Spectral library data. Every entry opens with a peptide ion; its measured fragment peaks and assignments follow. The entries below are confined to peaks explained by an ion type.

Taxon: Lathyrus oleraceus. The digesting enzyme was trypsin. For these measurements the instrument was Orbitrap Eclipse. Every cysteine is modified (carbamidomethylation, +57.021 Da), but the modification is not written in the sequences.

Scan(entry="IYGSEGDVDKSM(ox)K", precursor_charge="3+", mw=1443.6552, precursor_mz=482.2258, ms2=[
    (102.05, 8, "imm(E)"),
    (117.07, 5, "GS-CO internal"),
    (127.05, 9, "GS-H2O internal"),
    (129.10, 26, "y1-H2O+"),
    (130.09, 9, "y1-NH3+"),
    (136.08, 100, "imm(Y)"),
    (145.06, 7, "GS internal"),
    (147.11, 15, "y1+"),
    (189.09, 7, "SE-CO internal"),
    (193.10, 5, "YG-CO internal"),
    (199.07, 6, "SE-H2O internal"),
    (217.08, 8, "SE internal"),
    (221.09, 14, "YG internal"),
    (244.13, 5, "DK internal"),
    (249.16, 64, "a2+"),
    (256.09, 12, "GSE-H2O internal"),
    (274.10, 5, "GSE internal"),
    (277.15, 7, "b2+"),
    (290.11, 4, "YGS-H2O internal"),
    (294.15, 4, "y2+"),
    (308.12, 7, "YGS internal"),
    (317.18, 7, "y3-CH4SO+"),
    (362.19, 4, "y6++"),
    (381.18, 14, "y3+"),
    (389.13, 3, "SEGD internal"),
    (416.21, 3, "y8-CH4SO++"),
    (445.28, 9, "y4-CH4SO+"),
    (448.21, 15, "y8++"),
    (503.73, 15, "y9-H2O++"),
    (509.28, 16, "y4+"),
    (512.74, 13, "y9++"),
    (524.25, 10, "y10-CH4SO++"),
    (552.76, 31, "y11-CH4SO++"),
    (556.25, 18, "y10++"),
    (560.31, 13, "y5-CH4SO+"),
    (575.76, 11, "y11-H2O++"),
    (584.76, 53, "y11++"),
    (606.29, 5, "y5-H2O+"),
    (624.30, 20, "y5+"),
    (634.30, 17, "y12-CH4SO++"),
    (657.29, 6, "y12-H2O++"),
    (659.37, 11, "y6-CH4SO+"),
    (666.29, 28, "y12++"),
    (723.37, 15, "y6+"),
    (774.40, 10, "y7-CH4SO+"),
    (831.42, 32, "y8-CH4SO+"),
    (838.40, 11, "y7+"),
    (877.41, 6, "y8-H2O+"),
    (895.42, 40, "y8+"),
    (960.46, 8, "y9-CH4SO+"),
    (1006.45, 4, "y9-H2O+"),
    (1024.46, 9, "y9+"),
    (1104.52, 5, "y11-CH4SO+"),
    (1111.50, 4, "y10+"),
    (1168.51, 5, "y11+")
])
Certainty: 99%

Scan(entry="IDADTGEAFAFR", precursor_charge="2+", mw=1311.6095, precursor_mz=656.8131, ms2=[
    (120.08, 26, "imm(F)"),
    (141.07, 3, "TG-H2O internal"),
    (159.08, 11, "TG internal"),
    (175.12, 18, "y1+"),
    (187.07, 9, "DA internal"),
    (199.07, 2, "DT-H2O internal"),
    (201.12, 34, "a2+"),
    (217.08, 4, "DT internal"),
    (229.12, 68, "b2+"),
    (258.11, 2, "GEA internal"),
    (270.11, 4, "ADT-H2O internal"),
    (288.12, 9, "ADT internal"),
    (300.16, 10, "b3+"),
    (302.10, 9, "DAD internal"),
    (305.16, 4, "y2-NH3+"),
    (322.19, 11, "y2+"),
    (376.20, 3, "y3-NH3+"),
    (393.22, 16, "y3+"),
    (397.17, 3, "b4-H2O+"),
    (403.15, 9, "DADT internal"),
    (415.18, 12, "b4+"),
    (440.72, 4, "y8-H2O++"),
    (498.23, 9, "y9-H2O++"),
    (516.23, 3, "b5+"),
    (523.27, 3, "y4-NH3+"),
    (533.75, 6, "y10-H2O++"),
    (540.29, 27, "y4+"),
    (591.27, 5, "y11-H2O++"),
    (611.33, 52, "y5+"),
    (740.37, 26, "y6+"),
    (779.39, 2, "y7-H2O+"),
    (797.39, 100, "y7+"),
    (880.43, 5, "y8-H2O+"),
    (898.44, 95, "y8+"),
    (995.46, 7, "y9-H2O+"),
    (1013.47, 58, "y9+"),
    (1066.50, 9, "y10-H2O+"),
    (1084.50, 74, "y10+"),
    (1181.52, 6, "y11-H2O+"),
    (1199.53, 46, "y11+")
])
Certainty: 99%

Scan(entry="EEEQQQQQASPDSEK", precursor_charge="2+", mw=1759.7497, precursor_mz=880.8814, ms2=[
    (363.19, 20, "y3+"),
    (575.27, 100, "y5+"),
    (626.24, 15, "b5-H2O+"),
    (662.30, 71, "y6+"),
    (733.34, 47, "y7+"),
    (844.37, 25, "y8-NH3+"),
    (861.40, 36, "y8+"),
    (972.42, 19, "y9-NH3+"),
    (1100.48, 22, "y10-NH3+"),
    (1117.52, 27, "y10+")
])
Certainty: 98%

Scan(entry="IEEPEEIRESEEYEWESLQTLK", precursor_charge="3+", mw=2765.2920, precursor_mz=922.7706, ms2=[
    (129.10, 2, "y1-H2O+"),
    (130.09, 2, "y1-NH3+"),
    (136.07, 7, "imm(Y)"),
    (147.11, 4, "y1+"),
    (159.09, 8, "imm(W)"),
    (199.11, 2, "EP-CO internal"),
    (215.14, 27, "a2+"),
    (227.10, 2, "EP internal"),
    (241.08, 2, "EE-H2O internal"),
    (243.13, 34, "b2+"),
    (259.09, 5, "EE internal"),
    (260.20, 3, "y2+"),
    (288.13, 2, "EW-CO internal"),
    (293.11, 2, "EY internal"),
    (316.13, 2, "EW internal"),
    (356.14, 3, "EEP internal"),
    (361.25, 7, "y3+"),
    (372.18, 8, "b3+"),
    (472.28, 3, "y4-NH3+"),
    (489.31, 4, "y4+"),
    (494.26, 2, "y8-NH3++"),
    (602.39, 5, "y5+"),
    (689.42, 16, "y6+"),
    (818.46, 17, "y7+"),
    (963.96, 4, "y15++"),
    (986.52, 3, "y8-H2O+"),
    (1004.54, 28, "y8+"),
    (1020.50, 9, "y16++"),
    (1085.02, 6, "y17++"),
    (1115.57, 3, "y9-H2O+"),
    (1133.58, 12, "y9+"),
    (1149.55, 5, "y18++"),
    (1189.07, 5, "y19-H2O++"),
    (1198.07, 100, "y19++"),
    (1253.59, 15, "y20-H2O++"),
    (1262.59, 44, "y20++"),
    (1296.65, 5, "y10+"),
    (1318.11, 9, "y21-H2O++"),
    (1327.11, 21, "y21++"),
    (1341.62, 4, "b11+"),
    (1425.68, 3, "y11+"),
    (1470.66, 5, "b12+"),
    (1762.77, 3, "b14+")
])
Certainty: 99%

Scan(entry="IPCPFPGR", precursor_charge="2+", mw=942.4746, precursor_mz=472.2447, ms2=[
    (86.10, 17, "imm(L/I)"),
    (120.08, 11, "imm(F)"),
    (133.04, 4, "imm(C(cam))"),
    (158.09, 1, "y1-NH3+"),
    (175.12, 5, "y1+"),
    (183.15, 6, "a2+"),
    (211.14, 4, "b2+"),
    (217.13, 1, "PF-CO internal"),
    (230.10, 21, "PC-CO internal"),
    (245.13, 1, "PF internal"),
    (258.09, 33, "PC internal"),
    (287.16, 5, "y5++"),
    (312.17, 5, "y3-NH3+"),
    (329.19, 9, "y3+"),
    (367.18, 11, "y6++"),
    (371.17, 5, "b3+"),
    (405.16, 2, "CPF internal"),
    (415.70, 29, "y7++"),
    (476.26, 6, "y4+"),
    (502.21, 1, "PCPF internal"),
    (556.29, 2, "y5-NH3+"),
    (573.31, 100, "y5+"),
    (716.32, 2, "y6-NH3+"),
    (733.34, 25, "y6+"),
    (830.40, 10, "y7+")
])
Certainty: 99%

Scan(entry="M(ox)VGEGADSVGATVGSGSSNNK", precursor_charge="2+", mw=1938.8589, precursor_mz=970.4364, ms2=[
    (187.07, 3, "GE internal"),
    (219.12, 52, "a2+"),
    (240.13, 3, "b3-CH4SO+"),
    (244.09, 7, "GEG internal"),
    (247.11, 32, "b2+"),
    (261.16, 6, "y2+"),
    (304.13, 17, "b3+"),
    (369.18, 6, "b4-CH4SO+"),
    (375.20, 8, "y3+"),
    (405.18, 5, "a4+"),
    (433.18, 13, "b4+"),
    (462.23, 9, "y4+"),
    (490.20, 6, "b5+"),
    (497.24, 6, "b6-CH4SO+"),
    (533.24, 6, "a6+"),
    (543.23, 4, "b6-H2O+"),
    (549.26, 5, "y5+"),
    (561.24, 6, "b6+"),
    (589.26, 3, "y6-NH3+"),
    (606.29, 21, "y6+"),
    (676.27, 10, "b7+"),
    (693.32, 16, "y7+"),
    (699.29, 5, "b8-CH4SO+"),
    (732.33, 4, "y8-H2O+"),
    (733.32, 10, "y8-NH3+"),
    (745.29, 8, "b8-H2O+"),
    (750.34, 70, "y8+"),
    (763.30, 7, "b8+"),
    (838.88, 4, "y19-NH3++"),
    (844.35, 7, "b9-H2O+"),
    (849.41, 23, "y9+"),
    (862.37, 5, "b9+"),
    (933.43, 6, "y10-NH3+"),
    (950.46, 36, "y10+"),
    (961.93, 10, "prec-NH3++"),
    (1021.49, 14, "y11+"),
    (1022.49, 15, "y11+ isotope"),
    (1060.50, 8, "y12-H2O+"),
    (1073.46, 3, "b12-H2O+"),
    (1074.46, 3, "b12-H2O+ isotope"),
    (1078.51, 82, "y12+"),
    (1079.52, 100, "y12+ isotope"),
    (1177.58, 17, "y13+"),
    (1178.58, 23, "y13+ isotope"),
    (1264.61, 15, "y14+"),
    (1362.60, 3, "y15-NH3+"),
    (1379.64, 15, "y15+"),
    (1490.69, 3, "y17-NH3+"),
    (1507.71, 9, "y17+"),
    (1693.77, 3, "y19+")
])
Certainty: 99%